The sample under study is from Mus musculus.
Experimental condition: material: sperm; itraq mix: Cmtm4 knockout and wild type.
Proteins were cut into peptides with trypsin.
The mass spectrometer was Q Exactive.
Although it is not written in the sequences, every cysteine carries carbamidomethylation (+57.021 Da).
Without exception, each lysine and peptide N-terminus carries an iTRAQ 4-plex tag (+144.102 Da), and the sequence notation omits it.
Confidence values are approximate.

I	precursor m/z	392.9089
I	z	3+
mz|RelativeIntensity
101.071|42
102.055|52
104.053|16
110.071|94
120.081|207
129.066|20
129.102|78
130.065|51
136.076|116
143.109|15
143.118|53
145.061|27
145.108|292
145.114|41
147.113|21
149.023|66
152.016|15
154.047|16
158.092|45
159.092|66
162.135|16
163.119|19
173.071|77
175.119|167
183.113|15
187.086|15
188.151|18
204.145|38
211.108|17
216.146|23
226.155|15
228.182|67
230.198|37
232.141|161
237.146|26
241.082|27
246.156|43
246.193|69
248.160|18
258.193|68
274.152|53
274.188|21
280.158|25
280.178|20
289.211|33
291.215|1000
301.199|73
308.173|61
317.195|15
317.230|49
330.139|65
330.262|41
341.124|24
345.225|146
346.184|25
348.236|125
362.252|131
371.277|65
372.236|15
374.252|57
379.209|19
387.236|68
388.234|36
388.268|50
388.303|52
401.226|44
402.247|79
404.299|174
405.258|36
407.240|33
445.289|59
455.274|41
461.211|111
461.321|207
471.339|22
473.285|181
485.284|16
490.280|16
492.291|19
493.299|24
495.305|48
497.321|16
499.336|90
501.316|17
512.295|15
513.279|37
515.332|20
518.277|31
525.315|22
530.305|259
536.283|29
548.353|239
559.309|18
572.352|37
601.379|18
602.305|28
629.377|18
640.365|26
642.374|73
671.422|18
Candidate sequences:
1. SLQGVSGLK (99%)
Modified residues: only the fixed ones; Chemical formula: C46[13C]6H93N13[15N]2O15; Calculated mass: 1175.7118 Da; Mass error: -5.8 ppm; Bond coverage: 8 of 8; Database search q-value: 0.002; Protein's organism: Mus musculus; Order not fixed by the main ion series: none
Interpreted peaks: 291.215 -> y1, 404.299 -> y2, 461.321 -> y3, 548.353 -> y4, 232.141 -> b1, 345.225 -> b2, 473.285 -> b3, 530.305 -> b4, 629.377 -> b5, 274.188 -> y1-NH3, 455.274 -> b3-H2O, 512.295 -> b4-H2O, 513.279 -> b4-NH3, 204.145 -> a1, 317.230 -> a2, 445.289 -> a3, 601.379 -> a5, 387.236 -> precursor-NH3³⁺, 145.061 -> internal SG, 101.071 -> Q immonium, 145.108 -> tag ion